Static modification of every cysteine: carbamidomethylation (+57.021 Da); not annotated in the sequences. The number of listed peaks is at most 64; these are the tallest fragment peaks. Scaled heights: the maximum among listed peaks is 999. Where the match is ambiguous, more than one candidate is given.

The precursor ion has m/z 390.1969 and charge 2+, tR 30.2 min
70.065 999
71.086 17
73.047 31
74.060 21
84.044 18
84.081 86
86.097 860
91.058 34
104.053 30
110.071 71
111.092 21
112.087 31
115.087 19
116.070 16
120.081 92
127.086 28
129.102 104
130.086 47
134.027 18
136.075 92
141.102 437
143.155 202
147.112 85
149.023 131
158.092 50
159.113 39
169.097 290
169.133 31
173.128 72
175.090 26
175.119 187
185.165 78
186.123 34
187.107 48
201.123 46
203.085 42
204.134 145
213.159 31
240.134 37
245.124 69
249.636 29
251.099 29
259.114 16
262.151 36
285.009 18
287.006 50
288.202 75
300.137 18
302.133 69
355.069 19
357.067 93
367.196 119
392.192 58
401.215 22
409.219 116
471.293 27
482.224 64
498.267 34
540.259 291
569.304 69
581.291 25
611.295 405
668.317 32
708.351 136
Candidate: APAMFSR
Certainty: 0.99
Elemental formula: C34H54N10O9S
Intensity explained: 51%
From protein: Small ribosomal subunit protein eS1 (G4M051)
Residues: 35-41
Taxon: Schistosoma mansoni
Precursor neutral mass: 778.379 Da
Residues the ladder does not order: none
Annotation:
immonium P	70.07
immonium M	104.05
immonium R-17	112.09
immonium F	120.08
a2	141.10
y1-17	158.09
b2	169.10
int. AM-28	175.09
y1	175.12
int. AM	203.09
b3	240.13
y2-17	245.12
y2	262.15
int. PAM	300.14
y3-17	392.19
y3	409.22
y4	540.26
y5	611.30
y6	708.35

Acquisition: The sample comes from Schistosoma mansoni. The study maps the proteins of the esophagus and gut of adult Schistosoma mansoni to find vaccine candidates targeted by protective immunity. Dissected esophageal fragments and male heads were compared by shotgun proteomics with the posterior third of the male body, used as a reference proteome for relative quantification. Sample conditions: material: male head; time: adult, 45 days after mouse infection; sex: male. Protein cleavage by trypsin.